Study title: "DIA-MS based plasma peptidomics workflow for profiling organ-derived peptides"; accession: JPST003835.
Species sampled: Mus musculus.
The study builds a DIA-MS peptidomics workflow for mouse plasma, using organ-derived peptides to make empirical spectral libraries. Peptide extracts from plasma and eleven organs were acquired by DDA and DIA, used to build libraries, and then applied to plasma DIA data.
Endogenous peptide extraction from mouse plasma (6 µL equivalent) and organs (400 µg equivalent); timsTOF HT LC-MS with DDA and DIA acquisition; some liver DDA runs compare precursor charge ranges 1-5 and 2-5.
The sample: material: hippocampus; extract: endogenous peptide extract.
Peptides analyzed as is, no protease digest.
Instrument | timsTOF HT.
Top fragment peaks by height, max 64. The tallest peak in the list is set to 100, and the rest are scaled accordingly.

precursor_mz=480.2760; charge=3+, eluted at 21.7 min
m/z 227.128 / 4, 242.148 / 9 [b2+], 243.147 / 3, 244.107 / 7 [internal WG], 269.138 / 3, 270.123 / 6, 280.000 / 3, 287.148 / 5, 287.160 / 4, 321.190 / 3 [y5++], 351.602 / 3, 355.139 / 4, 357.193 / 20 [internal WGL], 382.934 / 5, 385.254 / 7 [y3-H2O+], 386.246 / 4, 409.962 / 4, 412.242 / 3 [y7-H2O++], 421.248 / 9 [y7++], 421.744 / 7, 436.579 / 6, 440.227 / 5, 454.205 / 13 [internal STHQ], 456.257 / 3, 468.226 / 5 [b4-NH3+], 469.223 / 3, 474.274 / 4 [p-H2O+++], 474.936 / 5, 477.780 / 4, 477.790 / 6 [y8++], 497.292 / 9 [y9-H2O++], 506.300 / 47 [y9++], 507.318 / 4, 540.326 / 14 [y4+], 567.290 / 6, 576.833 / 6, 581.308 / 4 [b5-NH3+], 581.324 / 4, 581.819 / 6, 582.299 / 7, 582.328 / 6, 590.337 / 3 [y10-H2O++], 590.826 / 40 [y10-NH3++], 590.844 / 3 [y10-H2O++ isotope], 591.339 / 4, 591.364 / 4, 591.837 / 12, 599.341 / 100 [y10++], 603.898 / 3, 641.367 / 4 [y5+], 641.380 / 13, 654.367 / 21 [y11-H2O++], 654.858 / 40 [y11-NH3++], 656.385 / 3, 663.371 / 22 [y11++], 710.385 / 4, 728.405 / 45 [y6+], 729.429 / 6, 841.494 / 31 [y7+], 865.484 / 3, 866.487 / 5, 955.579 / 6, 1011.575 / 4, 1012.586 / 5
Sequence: LQWGLLSTHQKK
Match probability: 0.99
Modifications: none
Error: -2.1 ppm
From protein: Hydroxyacylglutathione hydrolase-like protein (Haghl, Q9DB32)
Position in protein: 272-283
Precursor neutral mass: 1437.806 Da
Order taken from the database: H9-K12